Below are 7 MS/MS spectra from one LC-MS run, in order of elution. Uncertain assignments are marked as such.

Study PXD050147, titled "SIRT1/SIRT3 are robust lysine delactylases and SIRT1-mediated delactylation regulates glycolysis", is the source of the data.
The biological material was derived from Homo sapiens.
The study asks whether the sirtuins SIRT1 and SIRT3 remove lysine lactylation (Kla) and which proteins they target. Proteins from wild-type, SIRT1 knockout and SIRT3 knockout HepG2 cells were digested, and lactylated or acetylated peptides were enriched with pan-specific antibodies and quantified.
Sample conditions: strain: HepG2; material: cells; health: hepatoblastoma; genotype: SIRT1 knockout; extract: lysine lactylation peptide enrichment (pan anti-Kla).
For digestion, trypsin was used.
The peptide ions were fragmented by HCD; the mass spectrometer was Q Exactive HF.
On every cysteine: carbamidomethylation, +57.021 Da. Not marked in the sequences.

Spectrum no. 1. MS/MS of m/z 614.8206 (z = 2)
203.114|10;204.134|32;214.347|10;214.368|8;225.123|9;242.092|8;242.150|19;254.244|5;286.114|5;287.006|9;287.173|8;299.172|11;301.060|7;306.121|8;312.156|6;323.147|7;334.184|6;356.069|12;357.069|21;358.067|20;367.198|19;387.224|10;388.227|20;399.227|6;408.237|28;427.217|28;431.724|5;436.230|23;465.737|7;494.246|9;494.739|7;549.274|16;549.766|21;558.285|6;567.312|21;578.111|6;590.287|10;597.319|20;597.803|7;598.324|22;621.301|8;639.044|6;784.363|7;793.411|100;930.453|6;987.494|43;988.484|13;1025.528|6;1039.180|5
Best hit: LQGHPEK(lac)YGK (strong, 90%)
Elemental formula: C55H85N15O17
Mass error: +1.5 ppm
Bonds covered: 7 of 9
Precursor neutral mass: 1227.627 Da
Peak labels:
204.13  y2
367.20  y3
567.31  y4
793.41  y6
465.74  y7^2
987.49  y8
494.25  y8^2
558.29  y9^2
242.15  b2
299.17  b3
436.23  b4
431.72  b7^2
549.27  y9-18^2
549.77  y9-17^2
225.12  b2-17
408.24  a4
323.15  QGH internal
427.22  PEK(lac) internal

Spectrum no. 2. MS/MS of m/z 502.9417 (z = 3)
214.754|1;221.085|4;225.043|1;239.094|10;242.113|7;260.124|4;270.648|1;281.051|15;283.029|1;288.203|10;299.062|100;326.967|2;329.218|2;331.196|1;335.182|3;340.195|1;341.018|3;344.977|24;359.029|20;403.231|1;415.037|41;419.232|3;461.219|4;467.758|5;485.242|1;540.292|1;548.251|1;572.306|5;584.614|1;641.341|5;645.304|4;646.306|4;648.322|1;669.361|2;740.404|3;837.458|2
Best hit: K(lac)KQDPPVTHDLR with an M+1 precursor (moderate, 65%); KK(lac)QDPPVTHDLR with an M+1 precursor (very weak, 10%); something else (very weak, 25%)
The peaks do not settle the modification site.
Precursor neutral mass: 1505.803 Da (M+1 peak)
Peak labels (best match):
288.20  y2
403.23  y3
540.29  y4
270.65  y4^2
641.34  y5
740.40  y6
837.46  y7
419.23  y7^2
467.76  y8^2
329.22  b2
572.31  b4
669.36  b5
335.18  b5^2

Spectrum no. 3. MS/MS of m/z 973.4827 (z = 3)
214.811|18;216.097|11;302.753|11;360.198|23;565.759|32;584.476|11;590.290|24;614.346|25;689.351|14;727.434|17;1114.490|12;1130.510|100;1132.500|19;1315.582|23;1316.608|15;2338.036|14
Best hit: KK(lac)EGVILTNESAASTGQPDNDVTEGQR with an M+2 precursor (very weak, 35%); something else (moderate, 65%)
Precursor neutral mass: 2917.426 Da (M+2 peak)
Peak labels:
360.20  y3
590.29  y5
689.35  y6
1130.51  y10
565.76  y10^2
1315.58  y12
614.35  b5
727.43  b6
216.10  TN internal

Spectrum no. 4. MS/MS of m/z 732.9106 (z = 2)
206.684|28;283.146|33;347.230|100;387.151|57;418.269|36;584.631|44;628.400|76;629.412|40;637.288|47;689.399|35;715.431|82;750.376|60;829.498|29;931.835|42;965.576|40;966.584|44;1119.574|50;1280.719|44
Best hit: SPSDLHISPLAK(lac)K (strong, 85%); something else (very weak, 15%)
Elemental formula: C65H109N17O21
Mass error: +5.6 ppm
Bonds covered: 9 of 12
Precursor neutral mass: 1463.807 Da
Peak labels:
347.23  y2
418.27  y3
628.40  y5
715.43  y6
965.58  y8
1280.72  y11
689.40  y12^2
387.15  b4
637.29  b6
750.38  b7
966.58  y8+i

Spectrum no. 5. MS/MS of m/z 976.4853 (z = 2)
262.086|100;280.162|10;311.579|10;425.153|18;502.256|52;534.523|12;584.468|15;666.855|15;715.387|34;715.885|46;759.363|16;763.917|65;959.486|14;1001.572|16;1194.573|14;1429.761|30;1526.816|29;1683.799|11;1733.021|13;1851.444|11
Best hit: NM(ox)YPPPSFPTNK(lac)AATVK with an M+1 precursor (very weak, 30%); NM(ox)YPPPSFPTNKAATVK(lac) with an M+1 precursor (very weak, 10%); something else (weak, 60%)
The peaks do not settle the modification site.
Precursor neutral mass: 1950.956 Da (M+1 peak)
Peak labels (best match):
1001.57  y9
666.86  y12^2
1429.76  y13
715.39  y13^2
1526.82  y14
763.92  y14^2
262.09  b2
425.15  b3
715.89  y13^2+i

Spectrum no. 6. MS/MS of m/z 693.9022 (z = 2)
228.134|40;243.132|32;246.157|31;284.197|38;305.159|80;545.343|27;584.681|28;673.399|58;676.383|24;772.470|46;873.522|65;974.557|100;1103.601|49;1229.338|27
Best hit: GLLETTVQK(lac)VAR (moderate, 75%); something else (very weak, 25%)
Precursor neutral mass: 1385.790 Da
Peak labels:
246.16  y2
545.34  y4
673.40  y5
772.47  y6
873.52  y7
974.56  y8
1103.60  y9
284.20  b3
228.13  VQ internal

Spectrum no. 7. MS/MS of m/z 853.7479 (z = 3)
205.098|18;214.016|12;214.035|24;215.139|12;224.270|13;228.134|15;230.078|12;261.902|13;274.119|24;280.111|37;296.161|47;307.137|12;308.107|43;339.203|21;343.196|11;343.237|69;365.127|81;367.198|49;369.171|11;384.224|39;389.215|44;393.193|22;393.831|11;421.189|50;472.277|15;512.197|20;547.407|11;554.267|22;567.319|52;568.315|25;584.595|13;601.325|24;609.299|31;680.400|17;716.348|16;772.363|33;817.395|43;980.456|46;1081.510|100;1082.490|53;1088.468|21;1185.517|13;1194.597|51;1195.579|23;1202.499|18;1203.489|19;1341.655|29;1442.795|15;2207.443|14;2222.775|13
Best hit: QIAAK(lac)IGGDAGTSLNSNDYGYGGQK with an M+2 precursor (weak, 40%); something else (weak, 60%)
Precursor neutral mass: 2558.222 Da (M+2 peak)
Peak labels:
389.22  y4
609.30  y6
772.36  y7
1088.47  y10
1202.50  y11
384.22  b4
296.16  b3-17
367.20  b4-17
567.32  b5-17
680.40  b6-17
228.13  IGG internal
230.08  GGD internal
343.20  AAK(lac) internal